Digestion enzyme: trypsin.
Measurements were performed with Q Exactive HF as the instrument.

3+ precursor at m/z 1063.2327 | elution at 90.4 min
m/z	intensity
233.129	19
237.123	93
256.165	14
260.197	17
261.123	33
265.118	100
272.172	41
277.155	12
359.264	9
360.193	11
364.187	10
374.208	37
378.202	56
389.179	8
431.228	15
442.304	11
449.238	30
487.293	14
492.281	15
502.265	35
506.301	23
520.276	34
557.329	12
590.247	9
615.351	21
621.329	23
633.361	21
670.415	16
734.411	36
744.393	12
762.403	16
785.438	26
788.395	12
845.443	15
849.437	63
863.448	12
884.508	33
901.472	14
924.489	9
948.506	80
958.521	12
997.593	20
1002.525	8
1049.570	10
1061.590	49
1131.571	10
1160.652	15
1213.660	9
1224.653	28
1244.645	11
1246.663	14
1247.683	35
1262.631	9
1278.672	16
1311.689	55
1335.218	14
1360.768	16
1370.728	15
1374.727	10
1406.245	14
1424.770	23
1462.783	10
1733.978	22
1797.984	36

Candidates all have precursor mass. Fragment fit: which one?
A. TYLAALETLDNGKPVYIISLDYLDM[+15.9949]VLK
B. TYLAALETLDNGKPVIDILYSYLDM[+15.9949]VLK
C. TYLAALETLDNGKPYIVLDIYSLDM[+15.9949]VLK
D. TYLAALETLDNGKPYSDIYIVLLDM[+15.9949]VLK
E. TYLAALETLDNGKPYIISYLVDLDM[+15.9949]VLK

Candidate E, TYLAALETLDNGKPYIISYLVDLDM[+15.9949]VLK.

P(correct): 0.99
Peak assignments:
m/z 233.129: internal PY-CO
m/z 237.123: a2
m/z 256.165: internal LAA
m/z 260.197: y2
m/z 261.123: internal PY
m/z 265.118: b2
m/z 277.155: internal YL
m/z 359.264: y3
m/z 360.193: b3-H2O
m/z 364.187: internal ISY
m/z 374.208: internal PYI
m/z 378.202: b3
m/z 431.228: b4-H2O
m/z 442.304: y4-CH4SO
m/z 449.238: b4
m/z 487.293: internal PYII
m/z 492.281: a5
m/z 502.265: b5-H2O
m/z 506.301: y4
m/z 520.276: b5
m/z 557.329: y5-CH4SO
m/z 615.351: b6-H2O
m/z 621.329: y5
m/z 633.361: b6
m/z 670.415: y6-CH4SO
m/z 734.411: y6
m/z 744.393: b14 2+
m/z 762.403: b7
m/z 785.438: y7-CH4SO
m/z 845.443: b8-H2O
m/z 849.437: y7
m/z 863.448: b8
m/z 884.508: y8-CH4SO
m/z 948.506: y8
m/z 958.521: b9-H2O
m/z 997.593: y9-CH4SO
m/z 1061.590: y9
m/z 1160.652: y10-CH4SO
m/z 1213.660: y21 2+
m/z 1224.653: y10
m/z 1247.683: y11-CH4SO
m/z 1262.631: b12
m/z 1311.689: y11
m/z 1360.768: y12-CH4SO
m/z 1424.770: y12
m/z 1733.978: y15-CH4SO
m/z 1797.984: y15